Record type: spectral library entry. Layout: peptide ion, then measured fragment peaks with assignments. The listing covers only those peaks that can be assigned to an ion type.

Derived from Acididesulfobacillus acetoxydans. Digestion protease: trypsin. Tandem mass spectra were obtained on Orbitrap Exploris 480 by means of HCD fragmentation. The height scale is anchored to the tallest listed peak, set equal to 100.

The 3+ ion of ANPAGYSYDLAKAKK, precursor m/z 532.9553
129.10 100 y1-18
136.08 38 Imm-Y
147.11 21 y1
158.09 15 a2
169.06 30 b2-17
186.09 46 b2
471.26 51 y13^3
471.59 56 y13^3+i
512.30 15 y9^2
545.38 19 y5
622.34 48 y11^2
657.86 34 y12^2
706.39 64 y13^2
773.49 14 y7
936.56 16 y8
1023.59 27 y9
1314.71 14 y12
Chance of being right: 99%

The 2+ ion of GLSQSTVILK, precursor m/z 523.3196
101.07 26 Imm-Q
129.10 44 y1-18
130.09 9 y1-17
143.12 100 a2
147.11 21 y1
171.11 34 b2
260.20 14 y2
373.28 12 y3
514.32 7 prec-18^2
573.40 11 y5
660.43 61 y6
788.49 15 y7
858.51 6 y8-17
875.52 66 y8
Chance of being right: 99%

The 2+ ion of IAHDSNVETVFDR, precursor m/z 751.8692
110.07 38 Imm-H
157.13 4 a2
175.12 20 y1
209.10 10 internal AH
253.09 19 internal HD
304.18 3 b3-18
322.19 25 b3
324.13 4 internal AHD
437.22 18 b4
536.29 4 y4
637.33 12 y5
638.30 5 b6
650.80 14 y11-18^2
659.81 100 y11^2
686.33 5 y12-18^2
686.82 5 y12-17^2
695.33 30 y12^2
737.37 7 b7
742.86 10 prec-18^2
743.36 12 prec-17^2
766.38 16 y6
865.45 11 y7
967.45 3 b9
979.49 9 y8
1066.53 41 b10
1164.54 3 y10-17
1181.55 63 y10
1318.62 8 y11
Chance of being right: 99%